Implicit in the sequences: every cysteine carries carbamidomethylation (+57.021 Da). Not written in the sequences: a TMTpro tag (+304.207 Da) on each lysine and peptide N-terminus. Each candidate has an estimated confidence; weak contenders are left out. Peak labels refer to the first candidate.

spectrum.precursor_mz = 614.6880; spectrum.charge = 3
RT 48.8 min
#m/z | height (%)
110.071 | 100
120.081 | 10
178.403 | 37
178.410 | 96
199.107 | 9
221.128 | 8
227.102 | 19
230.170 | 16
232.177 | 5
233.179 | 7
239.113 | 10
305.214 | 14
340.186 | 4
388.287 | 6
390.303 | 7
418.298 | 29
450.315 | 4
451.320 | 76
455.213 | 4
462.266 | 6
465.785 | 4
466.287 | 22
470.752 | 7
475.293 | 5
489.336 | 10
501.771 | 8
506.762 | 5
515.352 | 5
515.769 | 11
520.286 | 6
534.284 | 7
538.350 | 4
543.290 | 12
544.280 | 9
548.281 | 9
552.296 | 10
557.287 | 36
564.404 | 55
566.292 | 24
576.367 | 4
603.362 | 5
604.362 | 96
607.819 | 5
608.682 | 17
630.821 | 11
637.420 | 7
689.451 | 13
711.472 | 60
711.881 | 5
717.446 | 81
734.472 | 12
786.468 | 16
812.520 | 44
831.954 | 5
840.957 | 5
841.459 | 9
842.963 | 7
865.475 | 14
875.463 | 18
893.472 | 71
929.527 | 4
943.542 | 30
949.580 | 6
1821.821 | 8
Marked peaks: nothing assigned
Candidates: unidentified
Measured neutral mass: 1841.042 Da

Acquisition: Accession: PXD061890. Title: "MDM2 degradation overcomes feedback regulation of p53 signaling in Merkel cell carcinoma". The analysed material came from Homo sapiens. Digestion was done with trypsin. Fragmentation by HCD; spectra measured on Orbitrap Fusion Lumos.